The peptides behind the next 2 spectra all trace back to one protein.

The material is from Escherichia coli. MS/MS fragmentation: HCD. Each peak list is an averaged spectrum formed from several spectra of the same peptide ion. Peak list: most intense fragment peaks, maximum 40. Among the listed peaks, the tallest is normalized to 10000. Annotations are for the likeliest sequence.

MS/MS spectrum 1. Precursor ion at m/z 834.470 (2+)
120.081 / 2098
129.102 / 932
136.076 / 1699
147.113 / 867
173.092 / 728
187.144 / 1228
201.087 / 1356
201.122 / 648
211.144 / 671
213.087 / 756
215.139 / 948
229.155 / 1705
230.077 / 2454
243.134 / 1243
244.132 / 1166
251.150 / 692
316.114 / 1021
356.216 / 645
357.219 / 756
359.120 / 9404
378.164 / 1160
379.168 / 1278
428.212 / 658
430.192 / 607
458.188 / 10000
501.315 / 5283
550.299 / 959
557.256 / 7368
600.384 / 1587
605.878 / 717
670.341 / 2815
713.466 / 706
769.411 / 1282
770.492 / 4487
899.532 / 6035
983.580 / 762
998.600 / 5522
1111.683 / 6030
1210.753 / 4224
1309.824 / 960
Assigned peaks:
y1 +K: 147.113
y4 +PTR: 501.315
y5 +V: 600.384
y6 +L: 713.466
y7 +G: 770.492
y8 +E: 899.532
y9 +V: 998.600
y10 +L: 1111.683
y11 +V: 1210.753
y11++: 605.878
y12 +V: 1309.824
b2 +(carb)-DA: 230.077
b3 +E: 359.120
b4 +V: 458.188
b5 +V: 557.256
b6 +L: 670.341
b7 +V: 769.411
y1-H2O: 129.102
a4: 430.192
internal AE-CO: 173.092
internal AE: 201.087
Ranked matches:
#1 (carb)-DAEVVLVEGLVPTRK (99%)

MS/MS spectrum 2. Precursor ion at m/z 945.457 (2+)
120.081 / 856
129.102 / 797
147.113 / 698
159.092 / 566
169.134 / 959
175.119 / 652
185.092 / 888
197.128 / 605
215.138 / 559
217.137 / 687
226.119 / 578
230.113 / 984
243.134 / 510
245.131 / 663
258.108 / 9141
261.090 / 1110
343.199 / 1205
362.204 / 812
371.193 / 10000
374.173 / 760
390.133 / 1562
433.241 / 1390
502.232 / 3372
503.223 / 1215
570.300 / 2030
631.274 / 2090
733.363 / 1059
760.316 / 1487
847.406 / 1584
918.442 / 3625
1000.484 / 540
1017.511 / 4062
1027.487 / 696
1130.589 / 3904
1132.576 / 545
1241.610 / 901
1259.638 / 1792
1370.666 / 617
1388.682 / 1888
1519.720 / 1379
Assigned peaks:
y1 +K: 147.113
y3 +NT: 362.204
y4 +A: 433.241
y5 +H: 570.300
y6 +Y: 733.363
y7 +N: 847.406
y8 +A: 918.442
y9 +V: 1017.511
y10 +I: 1130.589
y11 +E: 1259.638
y12 +E: 1388.682
y13 +M: 1519.720
b2 +(carb)-DV: 258.108
b3 +L: 371.193
b4 +M: 502.232
b5 +E: 631.274
b6 +E: 760.316
y1-H2O: 129.102
y9-NH3: 1000.484
y12-H2O: 1370.666
a2: 230.113
a3: 343.199
internal EI-CO: 215.138
internal LM-CO: 217.137
internal EI: 243.134
internal LM: 245.131
internal ME: 261.090
internal LME: 374.173
internal MEE: 390.133
internal LMEE: 503.223
Ranked matches:
#1 (carb)-DVLMEEIVANYHANTK (99%)

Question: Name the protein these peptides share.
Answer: Phosphate acetyltransferase (pta, P0A9M8).

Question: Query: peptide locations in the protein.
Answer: DVLMEEIVANYHANTK (85-100), DAEVVLVEGLVPTRK (101-115).

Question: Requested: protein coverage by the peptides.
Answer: The peptides include 31 of the 714 residues of the protein (4%).